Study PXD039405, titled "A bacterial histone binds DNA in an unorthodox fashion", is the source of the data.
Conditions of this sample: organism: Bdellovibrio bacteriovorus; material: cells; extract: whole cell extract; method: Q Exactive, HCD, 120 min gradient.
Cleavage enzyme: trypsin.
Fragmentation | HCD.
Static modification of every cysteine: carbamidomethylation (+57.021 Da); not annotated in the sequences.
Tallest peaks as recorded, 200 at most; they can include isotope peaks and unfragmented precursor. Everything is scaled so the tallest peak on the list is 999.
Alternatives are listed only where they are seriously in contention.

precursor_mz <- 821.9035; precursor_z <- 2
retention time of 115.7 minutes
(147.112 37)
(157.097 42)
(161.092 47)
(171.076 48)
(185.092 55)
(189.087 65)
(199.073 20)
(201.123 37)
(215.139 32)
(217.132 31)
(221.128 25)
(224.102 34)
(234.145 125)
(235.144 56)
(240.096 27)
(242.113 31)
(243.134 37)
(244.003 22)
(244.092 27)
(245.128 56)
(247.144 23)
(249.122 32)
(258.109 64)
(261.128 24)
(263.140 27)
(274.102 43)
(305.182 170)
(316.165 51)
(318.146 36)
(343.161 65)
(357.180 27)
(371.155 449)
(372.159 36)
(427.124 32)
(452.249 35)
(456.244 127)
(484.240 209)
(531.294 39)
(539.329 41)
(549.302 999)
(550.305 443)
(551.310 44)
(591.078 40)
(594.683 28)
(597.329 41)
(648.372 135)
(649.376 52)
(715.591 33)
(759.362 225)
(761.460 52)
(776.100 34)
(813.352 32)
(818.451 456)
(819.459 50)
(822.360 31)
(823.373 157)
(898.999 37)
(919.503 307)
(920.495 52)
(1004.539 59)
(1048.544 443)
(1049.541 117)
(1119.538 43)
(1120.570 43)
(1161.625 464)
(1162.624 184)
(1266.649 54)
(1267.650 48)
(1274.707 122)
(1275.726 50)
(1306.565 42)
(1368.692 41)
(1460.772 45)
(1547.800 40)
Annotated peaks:
147.112 → y_1
161.092 → a_2
171.076 → b_2-H2O
189.087 → b_2
234.145 → y_2
258.109 → b_3-H2O
305.182 → y_3
316.165 → internal PFA
452.249 → y_4
456.244 → internal DQLV
531.294 → y_5-H2O
549.302 → y_5
550.305 → y_5 13C
551.310 → y_5 13C2
648.372 → y_6
649.376 → y_6 13C
761.460 → y_7
1004.539 → y_9
1266.649 → y_11
1267.650 → y_11 13C
Interpretation: TSSTFDDQLVPFASK (99%)
PTMs: none
Elemental formula: C73H111N17O26
Precursor error: +2.3 ppm
Matched intensity: 36%
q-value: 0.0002
Source protein: Mechanosensitive ion channel protein MscS (Bd2695, Q6MJS4)
Residues: 149-163
Taxon: Bdellovibrio bacteriovorus
Precursor neutral mass: 1641.792 Da